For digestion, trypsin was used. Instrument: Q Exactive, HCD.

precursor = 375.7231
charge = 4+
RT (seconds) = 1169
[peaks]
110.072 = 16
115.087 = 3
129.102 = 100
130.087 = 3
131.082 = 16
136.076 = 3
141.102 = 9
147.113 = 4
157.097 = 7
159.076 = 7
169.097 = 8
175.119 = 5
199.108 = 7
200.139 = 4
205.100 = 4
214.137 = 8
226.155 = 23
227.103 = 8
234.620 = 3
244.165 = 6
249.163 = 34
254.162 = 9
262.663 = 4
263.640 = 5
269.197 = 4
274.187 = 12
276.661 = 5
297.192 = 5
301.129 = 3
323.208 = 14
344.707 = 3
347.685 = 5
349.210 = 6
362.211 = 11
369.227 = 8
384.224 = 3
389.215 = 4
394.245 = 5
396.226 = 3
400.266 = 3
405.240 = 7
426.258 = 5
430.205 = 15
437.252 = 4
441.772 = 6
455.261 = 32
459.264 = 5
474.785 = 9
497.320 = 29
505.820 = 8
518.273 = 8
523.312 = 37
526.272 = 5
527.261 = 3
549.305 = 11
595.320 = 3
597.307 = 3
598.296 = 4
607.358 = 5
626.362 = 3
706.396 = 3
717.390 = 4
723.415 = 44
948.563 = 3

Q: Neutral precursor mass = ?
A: Neutral mass: 1498.863 Da; formula: (m/z − 1.00728) × 4.

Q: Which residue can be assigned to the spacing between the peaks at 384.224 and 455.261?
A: Subtraction gives 71.037, which matches the residue mass of alanine (A) (71.037).

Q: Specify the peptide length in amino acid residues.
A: 14 amino acid residues.

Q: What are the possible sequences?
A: SAKPAPPKPEPKPR
Match probability: 99%

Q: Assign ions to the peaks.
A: 175.12: y(1), 400.27: y(3), 497.32: y(4), 249.16: y(4)++, 626.36: y(5), 723.42: y(6), 362.21: y(6)++, 426.26: y(7)++, 948.56: y(8), 474.79: y(8)++, 523.31: y(9)++, 349.21: y(9)+++, 607.36: y(11)++, 405.24: y(11)+++, 159.08: b(2), 384.22: b(4), 455.26: b(5), 276.66: b(6)++, 254.16: y(2)-H2O, 437.25: b(5)-H2O, 131.08: a(2), 141.10: internal PA-CO, 169.10: internal PA, 199.11: internal PE-CO, 200.14: internal AK, 226.16: internal KP, 227.10: internal PE, 297.19: internal AKP, 323.21: internal PPK, 394.25: internal KPAP, 549.31: internal PPKPE

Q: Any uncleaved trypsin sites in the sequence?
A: Zero.

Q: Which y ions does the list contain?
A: y1, y3, y4, y5, y6, y7, y8, y9 and y11.

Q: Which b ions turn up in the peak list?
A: b2, b4, b5 and b6.